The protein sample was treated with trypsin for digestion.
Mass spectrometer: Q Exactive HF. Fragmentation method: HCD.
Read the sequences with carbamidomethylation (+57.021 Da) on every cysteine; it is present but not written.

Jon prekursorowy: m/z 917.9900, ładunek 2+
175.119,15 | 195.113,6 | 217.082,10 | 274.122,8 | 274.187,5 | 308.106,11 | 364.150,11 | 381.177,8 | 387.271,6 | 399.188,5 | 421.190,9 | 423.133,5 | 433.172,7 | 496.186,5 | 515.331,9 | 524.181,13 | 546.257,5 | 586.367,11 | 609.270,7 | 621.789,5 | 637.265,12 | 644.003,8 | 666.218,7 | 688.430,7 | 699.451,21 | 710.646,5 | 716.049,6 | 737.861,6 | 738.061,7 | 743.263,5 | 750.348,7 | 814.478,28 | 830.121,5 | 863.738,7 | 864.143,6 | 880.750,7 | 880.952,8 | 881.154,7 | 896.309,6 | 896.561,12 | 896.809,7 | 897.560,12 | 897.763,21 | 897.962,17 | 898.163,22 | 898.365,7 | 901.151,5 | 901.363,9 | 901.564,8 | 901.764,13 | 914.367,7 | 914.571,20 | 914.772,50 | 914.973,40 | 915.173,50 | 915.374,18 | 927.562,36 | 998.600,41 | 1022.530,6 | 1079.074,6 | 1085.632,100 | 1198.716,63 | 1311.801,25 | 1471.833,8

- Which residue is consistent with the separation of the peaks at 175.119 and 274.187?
  Peak-to-peak difference 99.068; matches valine (V), residue mass 99.068.

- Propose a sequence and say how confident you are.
  TDFCLLSALDLAQLVR, probability 99%

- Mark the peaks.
  175.119 -> y1; 217.082 -> b2; 274.122 -> int. CL; 274.187 -> y2; 308.106 -> int. FC; 364.150 -> b3; 387.271 -> y3; 421.190 -> int. FCL; 423.133 -> int. DFC; 496.186 -> a4; 515.331 -> y4; 524.181 -> b4; 586.367 -> y5; 609.270 -> a5; 637.265 -> b5; 699.451 -> y6; 750.348 -> b6; 814.478 -> y7; 927.562 -> y8; 998.600 -> y9; 1085.632 -> y10; 1198.716 -> y11; 1311.801 -> y12; 1471.833 -> y13

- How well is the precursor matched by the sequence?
  Compared with the calculated m/z (917.9902), the error amounts to -0.2 ppm.

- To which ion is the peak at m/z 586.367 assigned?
  m/z 586.367: y5, the last 5 residues (AQLVR), charge 1+.

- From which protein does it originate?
  Putative amidase (sll0828, Q55424), residues 40 to 55.